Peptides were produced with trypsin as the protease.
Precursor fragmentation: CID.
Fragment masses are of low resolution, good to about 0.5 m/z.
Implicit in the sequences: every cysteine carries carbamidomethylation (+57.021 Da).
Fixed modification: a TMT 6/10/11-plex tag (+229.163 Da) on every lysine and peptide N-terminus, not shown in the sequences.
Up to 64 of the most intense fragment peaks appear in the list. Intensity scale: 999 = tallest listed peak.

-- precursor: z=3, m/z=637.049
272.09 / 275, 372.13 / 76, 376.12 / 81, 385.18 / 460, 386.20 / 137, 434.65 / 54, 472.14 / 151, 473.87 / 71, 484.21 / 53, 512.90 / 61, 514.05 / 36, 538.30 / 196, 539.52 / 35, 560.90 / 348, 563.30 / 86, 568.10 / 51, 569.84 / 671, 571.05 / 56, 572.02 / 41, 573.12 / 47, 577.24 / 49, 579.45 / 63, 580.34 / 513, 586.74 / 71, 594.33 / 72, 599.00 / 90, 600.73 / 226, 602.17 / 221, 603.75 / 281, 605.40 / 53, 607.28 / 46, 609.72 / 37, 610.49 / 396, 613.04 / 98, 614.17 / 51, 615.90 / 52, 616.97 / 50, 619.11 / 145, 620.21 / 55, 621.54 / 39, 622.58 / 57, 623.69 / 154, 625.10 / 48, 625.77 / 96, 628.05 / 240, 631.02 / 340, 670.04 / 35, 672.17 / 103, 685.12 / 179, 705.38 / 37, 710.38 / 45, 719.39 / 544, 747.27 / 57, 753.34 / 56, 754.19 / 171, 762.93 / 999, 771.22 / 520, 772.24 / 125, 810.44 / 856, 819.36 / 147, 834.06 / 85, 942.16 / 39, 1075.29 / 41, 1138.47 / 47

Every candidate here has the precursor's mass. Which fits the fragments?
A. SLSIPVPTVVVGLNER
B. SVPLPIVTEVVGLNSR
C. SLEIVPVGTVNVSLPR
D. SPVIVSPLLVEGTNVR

Answer: C
Looking at matched b and y ions, we get 0 for A, 4 for B, 11 for C and 1 for D.

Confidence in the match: almost certain, 99%
Peak labels: 762.93 b13^2, 810.44 b14-H2O^2, 569.84 y11^2, 719.39 b12^2, 771.22 b5, 385.18 y3, 560.90 y11-H2O^2, 631.02 p-H2O^3, 603.75 b10-H2O^2, 272.09 y2, 685.12 y6, 472.14 y4, 819.36 b14^2, 619.11 y12^2, 386.20 y3+i, 772.24 b5+i, 672.17 b4, 613.04 b10^2, 563.30 b9^2, 753.34 b5-H2O, 1138.47 y11, 710.38 b12-H2O^2